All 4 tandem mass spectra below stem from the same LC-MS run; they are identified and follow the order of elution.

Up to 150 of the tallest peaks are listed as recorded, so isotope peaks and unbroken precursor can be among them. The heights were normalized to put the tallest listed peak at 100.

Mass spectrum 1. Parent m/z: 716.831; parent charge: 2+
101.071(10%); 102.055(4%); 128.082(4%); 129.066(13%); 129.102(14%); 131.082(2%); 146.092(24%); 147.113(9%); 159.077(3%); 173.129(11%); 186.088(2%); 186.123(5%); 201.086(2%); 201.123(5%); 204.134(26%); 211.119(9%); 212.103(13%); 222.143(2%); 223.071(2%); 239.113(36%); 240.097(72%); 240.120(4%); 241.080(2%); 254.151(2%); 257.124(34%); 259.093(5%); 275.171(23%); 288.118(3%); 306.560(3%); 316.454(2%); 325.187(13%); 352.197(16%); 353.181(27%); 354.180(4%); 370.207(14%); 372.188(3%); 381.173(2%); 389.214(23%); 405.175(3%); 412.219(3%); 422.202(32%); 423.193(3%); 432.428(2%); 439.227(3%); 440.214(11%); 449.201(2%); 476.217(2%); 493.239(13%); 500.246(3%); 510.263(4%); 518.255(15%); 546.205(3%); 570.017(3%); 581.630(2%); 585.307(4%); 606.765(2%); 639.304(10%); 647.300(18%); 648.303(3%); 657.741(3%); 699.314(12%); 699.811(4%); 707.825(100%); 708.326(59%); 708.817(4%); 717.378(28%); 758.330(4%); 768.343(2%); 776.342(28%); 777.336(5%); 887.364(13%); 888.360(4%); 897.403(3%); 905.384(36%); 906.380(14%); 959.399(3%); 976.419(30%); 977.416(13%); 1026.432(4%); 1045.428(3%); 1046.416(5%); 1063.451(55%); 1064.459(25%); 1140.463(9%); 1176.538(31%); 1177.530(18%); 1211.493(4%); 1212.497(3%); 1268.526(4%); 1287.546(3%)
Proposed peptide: QQLSAEEEENAGK
Match confidence: firm, 99%
Taxon: Toxoplasma gondii
Peak annotations: 101.07 [a1] | 102.06 [Imm-E] | 129.07 [int. AG] | 129.10 [y1-H2O] | 131.08 [int. SA-CO] | 147.11 [y1] | 159.08 [int. SA] | 173.13 [int. LS-CO] | 186.09 [int. NA] | 186.12 [y2-H2O] | 201.09 [int. AE] | 201.12 [int. LS] | 204.13 [y2] | 239.11 [b2-H2O] | 240.10 [b2-NH3] | 241.08 [int. EE-H2O] | 257.12 [b2] | 259.09 [int. EE] | 275.17 [y3] | 288.12 [int. SAE] | 352.20 [b3-H2O] | 353.18 [b3-NH3] | 370.21 [b3] | 372.19 [y4-NH3] | 389.21 [y4] | 439.23 [b4-H2O] | 440.21 [b4-NH3] | 500.25 [y5-H2O] | 510.26 [b5-H2O] | 518.26 [y5] | 639.30 [b6-H2O] | 647.30 [y6] | 648.30 [y6 13C] | 707.83 [p-H2O²⁺] | 708.33 [p-H2O²⁺ 13C] | 758.33 [y7-H2O] | 768.34 [b7-H2O] | 776.34 [y7] | 887.36 [y8-H2O] | 888.36 [y8-H2O 13C] | 897.40 [b8-H2O] | 905.38 [y8] | 906.38 [y8 13C] | 959.40 [y9-NH3] | 976.42 [y9] | 977.42 [y9 13C] | 1026.43 [b9-H2O] | 1046.42 [y10-NH3] | 1063.45 [y10] | 1064.46 [y10 13C] | 1176.54 [y11] | 1268.53 [b12-H2O]

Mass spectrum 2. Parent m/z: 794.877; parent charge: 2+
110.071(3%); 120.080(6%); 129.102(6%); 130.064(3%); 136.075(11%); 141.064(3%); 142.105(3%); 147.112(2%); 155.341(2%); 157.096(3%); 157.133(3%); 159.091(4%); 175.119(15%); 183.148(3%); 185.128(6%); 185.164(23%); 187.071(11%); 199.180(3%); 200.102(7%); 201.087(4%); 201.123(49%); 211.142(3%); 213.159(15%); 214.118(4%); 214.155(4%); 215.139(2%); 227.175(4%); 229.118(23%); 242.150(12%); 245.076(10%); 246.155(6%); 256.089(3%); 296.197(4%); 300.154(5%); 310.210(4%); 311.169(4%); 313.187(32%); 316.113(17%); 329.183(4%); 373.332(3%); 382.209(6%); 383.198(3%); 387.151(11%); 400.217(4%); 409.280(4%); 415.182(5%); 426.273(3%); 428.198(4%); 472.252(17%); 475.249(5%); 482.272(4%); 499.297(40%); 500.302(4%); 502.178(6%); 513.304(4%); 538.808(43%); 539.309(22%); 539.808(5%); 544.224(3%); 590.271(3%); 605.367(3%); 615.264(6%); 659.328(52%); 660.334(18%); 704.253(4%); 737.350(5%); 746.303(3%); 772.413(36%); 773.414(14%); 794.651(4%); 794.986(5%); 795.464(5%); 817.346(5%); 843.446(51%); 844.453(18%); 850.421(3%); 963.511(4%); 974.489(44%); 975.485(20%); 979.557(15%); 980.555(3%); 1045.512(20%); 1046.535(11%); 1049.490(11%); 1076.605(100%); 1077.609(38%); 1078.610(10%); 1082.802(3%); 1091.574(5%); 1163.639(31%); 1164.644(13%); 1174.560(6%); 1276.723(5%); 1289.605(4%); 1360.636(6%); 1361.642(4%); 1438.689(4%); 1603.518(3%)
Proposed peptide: DIADEAMAIC[Carbamidomethyl]PQVR
Match confidence: firm, 99%
Taxon: Toxoplasma gondii
Peak annotations: 175.12 [y1] | 187.07 [int. AD] | 201.09 [int. EA] | 201.12 [a2] | 229.12 [b2] | 245.08 [int. DE] | 300.15 [b3] | 316.11 [int. ADE] | 387.15 [int. ADEA] | 415.18 [b4] | 482.27 [y4-NH3] | 499.30 [y4] | 500.30 [y4 13C] | 544.22 [b5] | 615.26 [b6] | 659.33 [y5] | 660.33 [y5 13C] | 746.30 [b7] | 772.41 [y6] | 773.41 [y6 13C] | 817.35 [b8] | 843.45 [y7] | 844.45 [y7 13C] | 974.49 [y8] | 975.49 [y8 13C] | 1174.56 [y10] | 1289.61 [y11] | 1360.64 [y12] | 1361.64 [y12 13C]
Probable second peptide in the scan: LAQLSPPSPLLPEAR, 2+, precursor 794.96. Ions: 185.13 [b2] | 246.16 [y2] | 313.19 [b3] | 426.27 [b4] | 472.25 [y4] | 513.30 [b5] | 979.56 [y9] | 1076.61 [y10] | 1163.64 [y11] | 1276.72 [y12]

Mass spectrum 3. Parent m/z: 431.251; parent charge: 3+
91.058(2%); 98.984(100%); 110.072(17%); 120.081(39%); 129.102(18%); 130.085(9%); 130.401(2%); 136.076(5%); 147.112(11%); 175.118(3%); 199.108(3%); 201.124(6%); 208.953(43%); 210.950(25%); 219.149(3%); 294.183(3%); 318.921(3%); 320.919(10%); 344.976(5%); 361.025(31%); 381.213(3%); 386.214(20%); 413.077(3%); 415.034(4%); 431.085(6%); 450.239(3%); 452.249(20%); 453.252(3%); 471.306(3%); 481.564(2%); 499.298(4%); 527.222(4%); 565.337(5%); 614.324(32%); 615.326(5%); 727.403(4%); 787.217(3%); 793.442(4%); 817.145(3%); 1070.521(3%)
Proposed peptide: RASAIDLLASFK
Match confidence: firm, 99%
Taxon: Toxoplasma gondii
Peak annotations: 120.08 [Imm-F] | 129.10 [y1-H2O] | 130.09 [y1-NH3] | 147.11 [y1] | 294.18 [y2] | 381.21 [y3] | 386.21 [b4] | 452.25 [y4] | 453.25 [y4 13C] | 471.31 [a5] | 499.30 [b5] | 565.34 [y5] | 614.32 [b6] | 615.33 [b6 13C] | 727.40 [b7] | 793.44 [y7]

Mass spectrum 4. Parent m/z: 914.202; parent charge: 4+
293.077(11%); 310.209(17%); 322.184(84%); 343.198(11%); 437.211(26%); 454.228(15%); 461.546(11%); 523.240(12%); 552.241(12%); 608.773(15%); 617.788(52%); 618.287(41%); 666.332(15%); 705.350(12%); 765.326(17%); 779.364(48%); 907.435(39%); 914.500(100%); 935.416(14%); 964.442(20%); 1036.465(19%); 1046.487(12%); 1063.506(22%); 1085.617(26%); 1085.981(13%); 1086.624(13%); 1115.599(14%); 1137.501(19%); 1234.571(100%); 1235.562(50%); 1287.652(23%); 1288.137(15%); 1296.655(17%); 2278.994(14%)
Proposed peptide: QTLQSFSGDVPVLIVAGNHDVGNAPTEQNLDDFR
Match confidence: good, 90%
Taxon: Toxoplasma gondii
Peak annotations: 310.21 [int. PVL] | 322.18 [y2] | 343.20 [b3] | 437.21 [y3] | 454.23 [b4-NH3] | 552.24 [y4] | 608.77 [y10-H2O²⁺] | 617.79 [y10²⁺] | 618.29 [y10²⁺ 13C] | 705.35 [b6] | 779.36 [y6] | 907.44 [y7] | 964.44 [b9] | 1036.47 [y8] | 1046.49 [b10-NH3] | 1063.51 [b10] | 1137.50 [y9] | 1234.57 [y10] | 1287.65 [y24-NH3²⁺]

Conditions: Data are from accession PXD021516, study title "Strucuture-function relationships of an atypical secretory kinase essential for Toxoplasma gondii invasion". The biological source of the sample is Toxoplasma gondii GT1. RON4 immunoprecipitate run into SDS-PAGE gel, in-gel trypsin digestion, nanoLC (Easy nLC 1000, C18) on Q Exactive Plus Orbitrap. The protease used was trypsin. Instrument = Q Exactive Plus.